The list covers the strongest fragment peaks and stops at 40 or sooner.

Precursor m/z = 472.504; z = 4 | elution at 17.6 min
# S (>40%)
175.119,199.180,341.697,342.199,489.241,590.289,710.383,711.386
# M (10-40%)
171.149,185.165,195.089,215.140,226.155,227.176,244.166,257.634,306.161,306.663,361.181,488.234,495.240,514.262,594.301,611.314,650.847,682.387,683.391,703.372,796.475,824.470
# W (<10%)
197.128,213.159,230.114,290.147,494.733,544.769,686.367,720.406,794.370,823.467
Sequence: IIVVGHTDTSGSPKYNAK (60%); else none of these (40%)
Peak annotations:
a(2) 199.180
y(6)-NH3 703.372
b(2) 227.176
y(14)+++ 488.234
y(6) 720.406
Probable second peptide in the scan: LERDPVITQADR/3 at m/z 471.59, with y(1) 175.119, y(2) 290.147, y(3) 361.181, y(4) 489.241, b(4) 514.262, y(5) 590.289, b(5) 611.314, b(6) 710.383, b(7) 823.467

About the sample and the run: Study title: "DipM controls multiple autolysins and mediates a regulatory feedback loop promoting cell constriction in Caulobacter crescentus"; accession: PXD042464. Sample from Caulobacter vibrioides. Sample details: strain: NA1000 derivative; material: cells; extract: anti-FLAG co-immunoprecipitation after formaldehyde crosslinking. Protease: trypsin. MS instrument: Q Exactive Plus | fragmentation: HCD.